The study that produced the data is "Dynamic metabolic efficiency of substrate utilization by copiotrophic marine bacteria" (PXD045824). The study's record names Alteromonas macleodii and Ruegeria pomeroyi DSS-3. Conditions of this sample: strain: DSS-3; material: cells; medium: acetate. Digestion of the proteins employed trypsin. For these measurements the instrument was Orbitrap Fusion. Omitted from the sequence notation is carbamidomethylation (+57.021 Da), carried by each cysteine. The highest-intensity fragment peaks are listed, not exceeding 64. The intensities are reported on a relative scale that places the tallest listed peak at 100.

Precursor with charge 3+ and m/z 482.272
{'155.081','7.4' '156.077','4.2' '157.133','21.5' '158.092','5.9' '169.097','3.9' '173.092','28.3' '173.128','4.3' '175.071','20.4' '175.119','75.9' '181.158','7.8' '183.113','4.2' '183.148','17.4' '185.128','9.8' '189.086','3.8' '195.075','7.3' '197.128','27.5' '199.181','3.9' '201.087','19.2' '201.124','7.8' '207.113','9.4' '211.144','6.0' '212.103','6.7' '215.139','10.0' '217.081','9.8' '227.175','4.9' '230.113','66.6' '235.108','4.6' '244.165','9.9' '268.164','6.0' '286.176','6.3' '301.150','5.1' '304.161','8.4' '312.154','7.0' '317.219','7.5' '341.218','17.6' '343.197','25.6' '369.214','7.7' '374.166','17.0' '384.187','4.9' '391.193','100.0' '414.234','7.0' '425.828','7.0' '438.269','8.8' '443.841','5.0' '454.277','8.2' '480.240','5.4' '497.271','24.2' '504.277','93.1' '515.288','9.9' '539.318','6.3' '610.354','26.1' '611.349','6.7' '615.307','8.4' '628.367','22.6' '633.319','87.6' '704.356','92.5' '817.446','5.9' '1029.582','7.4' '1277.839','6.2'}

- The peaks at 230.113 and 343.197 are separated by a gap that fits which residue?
  Peak-to-peak difference 113.084; matches leucine or isoleucine (L/I), residue mass 113.084.

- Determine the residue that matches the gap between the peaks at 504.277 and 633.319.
  Spacing 129.042 -> glutamate (E), residue mass 129.043.

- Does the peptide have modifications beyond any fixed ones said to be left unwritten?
  No, nothing to report.

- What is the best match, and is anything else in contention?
  1. TQIITALAEISER: very high, 99%

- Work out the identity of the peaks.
  155.081	int. TA-H2O
157.133	int. AL-CO
158.092	y1-NH3
173.092	int. TA
173.128	int. IS-CO
175.119	y1
183.113	int. IS-H2O
185.128	int. AL
189.086	int. SE-CO
197.128	int. IT-H2O
199.181	int. II-CO
201.087	int. AE
201.124	int. IS
212.103	b2-H2O
215.139	int. IT
217.081	int. SE
227.175	int. II
230.113	b2
268.164	int. ITA-H2O
286.176	int. ITA
304.161	y2
343.197	b3
374.166	y3-NH3
391.193	y3
438.269	b4-H2O
504.277	y4
539.318	b5-H2O
610.354	b6-H2O
615.307	y5-H2O
628.367	b6
633.319	y5
704.356	y6
817.446	y7

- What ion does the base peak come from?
  m/z 391.193 is labelled y3, which refers to the last 3 residues (SER), charge 1+.

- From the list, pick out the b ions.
  b2, b3 and b6.

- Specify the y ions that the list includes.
  y1, y2, y3, y4, y5, y6 and y7.